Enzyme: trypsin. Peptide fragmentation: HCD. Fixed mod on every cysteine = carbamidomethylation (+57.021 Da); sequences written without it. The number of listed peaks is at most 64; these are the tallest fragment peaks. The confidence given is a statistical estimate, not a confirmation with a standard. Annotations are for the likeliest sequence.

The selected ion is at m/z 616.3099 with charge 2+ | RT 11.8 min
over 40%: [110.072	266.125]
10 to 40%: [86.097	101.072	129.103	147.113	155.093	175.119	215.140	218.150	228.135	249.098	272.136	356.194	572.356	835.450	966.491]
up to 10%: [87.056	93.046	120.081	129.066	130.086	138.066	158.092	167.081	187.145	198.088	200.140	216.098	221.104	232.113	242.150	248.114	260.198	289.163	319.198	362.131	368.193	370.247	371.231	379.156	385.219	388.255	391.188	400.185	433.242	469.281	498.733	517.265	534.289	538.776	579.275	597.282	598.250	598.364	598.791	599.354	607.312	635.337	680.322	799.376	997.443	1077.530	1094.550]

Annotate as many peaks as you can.
86.097 is L/I immonium, 87.056 is N immonium, 101.072 is Q immonium, 110.072 is H immonium, 129.103 is y1-H2O, 130.086 is y1-NH3, 147.113 is y1, 187.145 is int. LT-CO, 198.088 is int. TN-H2O, 200.140 is y2-H2O, 215.140 is int. LT, 216.098 is int. TN, 218.150 is y2, 248.114 is b2-H2O, 249.098 is b2-NH3, 266.125 is b2, 319.198 is y3, 379.156 is b3-H2O, 391.188 is b7-H2O^2, 433.242 is y4, 498.733 is b9-H2O^2, 517.265 is y5-NH3, 534.289 is y5, 538.776 is y10-H2O^2, 579.275 is b5-H2O, 597.282 is b5, 635.337 is y6, 680.322 is b6-H2O, 799.376 is b7, 835.450 is y8, 966.491 is y9, 997.443 is b9-NH3, 1077.530 is y10-NH3, 1094.550 is y10

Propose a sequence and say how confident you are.
HQMSLTTNTAK (99%)

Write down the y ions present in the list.
y1, y2, y3, y4, y5, y6, y8, y9 and y10.

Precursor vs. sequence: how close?
The calculated m/z equals 616.3086; accordingly, the error equals +2.1 ppm.

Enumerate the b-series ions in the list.
b2, b5 and b7.